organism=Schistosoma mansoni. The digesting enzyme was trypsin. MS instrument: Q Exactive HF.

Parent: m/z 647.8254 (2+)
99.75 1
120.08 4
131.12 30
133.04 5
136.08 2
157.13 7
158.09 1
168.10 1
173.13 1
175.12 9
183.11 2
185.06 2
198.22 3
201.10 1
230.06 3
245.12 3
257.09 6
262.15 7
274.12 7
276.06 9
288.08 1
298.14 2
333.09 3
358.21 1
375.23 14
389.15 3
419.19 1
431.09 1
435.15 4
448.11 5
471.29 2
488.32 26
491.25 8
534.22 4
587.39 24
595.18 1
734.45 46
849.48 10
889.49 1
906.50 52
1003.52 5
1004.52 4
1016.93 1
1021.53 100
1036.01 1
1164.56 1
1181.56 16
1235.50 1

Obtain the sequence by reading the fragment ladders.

The 2+ precursor ion, m/z 647.8254, has neutral mass 1293.636 Da.

Reading the y ions from the C-terminus, with water plus a proton (19.018) as the start:
y1 175.12: +156.10 = R
y2 262.15: +87.03 = S
y3 375.23: +113.08 = L/I
y4 488.32: +113.09 = L/I
y5 587.39: +99.07 = V
y6 734.45: +147.06 = F
y7 849.48: +115.03 = D
y8 906.50: +57.02 = G
y9 1021.53: +115.03 = D
y10 1181.56: +160.03 = C(+57.02)
Spacing between the final y ion and MH+: 113.08 = L/I

b series (read from the N-terminus; start 1.007, a proton):
b2 274.12: +273.11 = tentatively C(+57.02) + L/I, or S + W, order unknown
b3 389.15: +115.03 = D

The peptide assignment is LC[Carbamidomethyl]DGDFVILSR, for which the calculated mass is 1293.639 Da. These steps cannot tell L from I.

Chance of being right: 99%
Ions assigned: 120.08 F immonium | 133.04 C(cam) immonium | 158.09 y1-NH3 | 175.12 y1 | 245.12 y2-NH3 | 262.15 y2 | 274.12 b2 | 276.06 int. C[Carbamidomethyl]D | 288.08 int. DGD | 333.09 int. C[Carbamidomethyl]DG | 358.21 y3-NH3 | 375.23 y3 | 389.15 b3 | 419.19 int. GDFV | 435.15 int. DGDF | 448.11 int. C[Carbamidomethyl]DGD | 471.29 y4-NH3 | 488.32 y4 | 587.39 y5 | 734.45 y6 | 849.48 y7 | 906.50 y8 | 1003.52 y9-H2O | 1021.53 y9 | 1181.56 y10